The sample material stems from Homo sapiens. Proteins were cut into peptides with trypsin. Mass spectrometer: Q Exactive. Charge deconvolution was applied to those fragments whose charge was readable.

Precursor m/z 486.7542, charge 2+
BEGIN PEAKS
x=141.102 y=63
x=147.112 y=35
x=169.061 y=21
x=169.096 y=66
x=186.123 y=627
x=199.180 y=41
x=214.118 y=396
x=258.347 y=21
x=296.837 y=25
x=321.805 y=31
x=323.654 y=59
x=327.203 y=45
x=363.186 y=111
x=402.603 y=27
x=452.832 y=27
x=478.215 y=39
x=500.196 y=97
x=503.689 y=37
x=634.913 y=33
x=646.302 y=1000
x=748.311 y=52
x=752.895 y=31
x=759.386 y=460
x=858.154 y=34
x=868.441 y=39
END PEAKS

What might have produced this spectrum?
NVIPADSEK
Reliability: very high, 98%

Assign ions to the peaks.
141.102 internal PA-CO | 147.112 y1 | 169.096 internal PA | 186.123 a2 | 214.118 b2 | 323.654 y6++ | 327.203 b3 | 363.186 y3 | 478.215 y4 | 500.196 internal PADSE | 646.302 y6 | 759.386 y7

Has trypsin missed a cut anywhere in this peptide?
No.

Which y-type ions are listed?
y1, y3, y4, y6 and y7.

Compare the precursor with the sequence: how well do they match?
Against the calculated m/z of 486.7535, the error is +1.5 ppm.

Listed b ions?
b2 and b3.